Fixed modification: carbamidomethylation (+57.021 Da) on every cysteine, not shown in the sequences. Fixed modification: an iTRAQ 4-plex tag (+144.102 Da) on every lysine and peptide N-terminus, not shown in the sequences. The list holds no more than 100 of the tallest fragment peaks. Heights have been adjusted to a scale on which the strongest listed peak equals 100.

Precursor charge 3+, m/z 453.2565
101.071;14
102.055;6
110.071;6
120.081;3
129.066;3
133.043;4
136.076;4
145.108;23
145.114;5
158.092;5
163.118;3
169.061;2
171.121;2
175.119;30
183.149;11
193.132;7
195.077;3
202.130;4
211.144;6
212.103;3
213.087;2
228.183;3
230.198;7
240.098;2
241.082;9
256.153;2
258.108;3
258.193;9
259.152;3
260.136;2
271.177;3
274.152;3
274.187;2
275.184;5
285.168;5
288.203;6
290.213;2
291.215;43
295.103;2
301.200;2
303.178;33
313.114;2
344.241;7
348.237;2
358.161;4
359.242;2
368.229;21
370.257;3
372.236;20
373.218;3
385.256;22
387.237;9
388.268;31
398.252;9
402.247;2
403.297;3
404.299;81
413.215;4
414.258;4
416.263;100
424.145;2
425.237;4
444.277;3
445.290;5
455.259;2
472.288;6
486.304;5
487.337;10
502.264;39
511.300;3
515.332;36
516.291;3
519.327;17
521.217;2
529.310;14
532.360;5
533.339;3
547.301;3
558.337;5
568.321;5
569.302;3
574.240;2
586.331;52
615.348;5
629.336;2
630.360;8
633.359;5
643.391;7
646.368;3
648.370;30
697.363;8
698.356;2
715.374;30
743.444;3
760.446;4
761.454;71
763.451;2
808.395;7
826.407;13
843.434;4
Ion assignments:
m/z 175.119: y1
m/z 288.203: y2
m/z 385.256: y3
m/z 193.132: y3++
m/z 472.288: y4
m/z 529.310: y5
m/z 586.331: y6
m/z 715.374: y7
m/z 843.434: y8
m/z 202.130: b1
m/z 303.178: b2
m/z 416.263: b3
m/z 515.332: b4
m/z 643.391: b5
m/z 158.092: y1-NH3
m/z 271.177: y2-NH3
m/z 368.229: y3-NH3
m/z 455.259: y4-NH3
m/z 511.300: y5-H2O
m/z 256.153: y5-H2O++
m/z 568.321: y6-H2O
m/z 569.302: y6-NH3
m/z 697.363: y7-H2O
m/z 826.407: y8-NH3
m/z 413.215: y8-H2O++
m/z 285.168: b2-H2O
m/z 398.252: b3-H2O
m/z 275.184: a2
m/z 388.268: a3
m/z 487.337: a4
m/z 183.149: int PI-CO
m/z 211.144: int PI
m/z 240.098: int QE-H2O
m/z 258.108: int QE
m/z 101.071: imm. Q
m/z 102.055: imm. E
m/z 145.108: whole tag
Likeliest peptide: GTLVQEGGSPIR
Chance of being right: 99%
Alternatives: none in contention
Chemical formula: C55[13C]3H100N17[15N]O19
Calculated monoisotopic mass: 1356.7483 Da
Bond coverage: 11 of 11
Residues whose order the peaks leave open: none

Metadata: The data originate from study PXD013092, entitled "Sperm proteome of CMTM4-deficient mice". organism=Mus musculus. The protease used was trypsin. The measurements were made on Q Exactive.